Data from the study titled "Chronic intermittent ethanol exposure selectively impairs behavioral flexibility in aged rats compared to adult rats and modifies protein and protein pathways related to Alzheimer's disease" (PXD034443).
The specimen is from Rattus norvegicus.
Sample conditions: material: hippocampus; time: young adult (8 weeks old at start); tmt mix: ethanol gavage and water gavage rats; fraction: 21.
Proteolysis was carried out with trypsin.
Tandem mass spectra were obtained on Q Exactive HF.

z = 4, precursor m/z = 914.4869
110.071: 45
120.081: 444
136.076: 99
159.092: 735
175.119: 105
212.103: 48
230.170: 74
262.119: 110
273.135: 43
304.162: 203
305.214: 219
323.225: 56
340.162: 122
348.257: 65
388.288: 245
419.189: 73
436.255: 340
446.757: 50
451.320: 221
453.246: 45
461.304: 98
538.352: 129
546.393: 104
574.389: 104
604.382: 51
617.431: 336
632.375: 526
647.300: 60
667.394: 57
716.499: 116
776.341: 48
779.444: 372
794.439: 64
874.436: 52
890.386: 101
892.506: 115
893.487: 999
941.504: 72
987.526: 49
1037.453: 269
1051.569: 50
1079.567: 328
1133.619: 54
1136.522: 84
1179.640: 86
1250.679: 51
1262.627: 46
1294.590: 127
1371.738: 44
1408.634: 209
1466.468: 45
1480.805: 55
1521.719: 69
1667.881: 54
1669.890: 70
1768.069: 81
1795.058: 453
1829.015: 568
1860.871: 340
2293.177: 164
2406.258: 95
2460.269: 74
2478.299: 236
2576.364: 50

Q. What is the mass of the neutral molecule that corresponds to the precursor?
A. 3653.918 Da; that is (m/z − 1.00728) times 4.

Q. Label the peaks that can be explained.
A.
y1: 175.119
y2: 304.162
y3: 419.189
y5: 647.300
y6: 776.341
y7: 890.386
y8: 1037.453
y9: 1136.522
y11: 1294.590
y12: 1408.634
y13: 1521.719
y16: 1860.871
y17: 2293.177
y18: 2406.258
y20: 2576.364
b1: 436.255
b3: 632.375
b4: 779.444
b5: 893.487
b6: 1079.567
b10: 1795.058
y19-NH3: 2460.269
b24-NH3++: 1667.881
a3: 604.382
a6: 1051.569
int PN: 212.103
int FN: 262.119
int PNQ: 340.162
int PNQI: 453.246
int LK(+304.21): 546.393
int ALK(+304.21): 617.431
int VALK(+304.21): 716.499
immonium F: 120.081
immonium W: 159.092
intact tag: 305.214

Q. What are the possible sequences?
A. (+304.21)-MPVFNWVALK(+304.21)PNQINGTVFNEIDDER
How sure: 99%

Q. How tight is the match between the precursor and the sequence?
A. Taking 914.4863 as the calculated m/z, the error equals +0.6 ppm.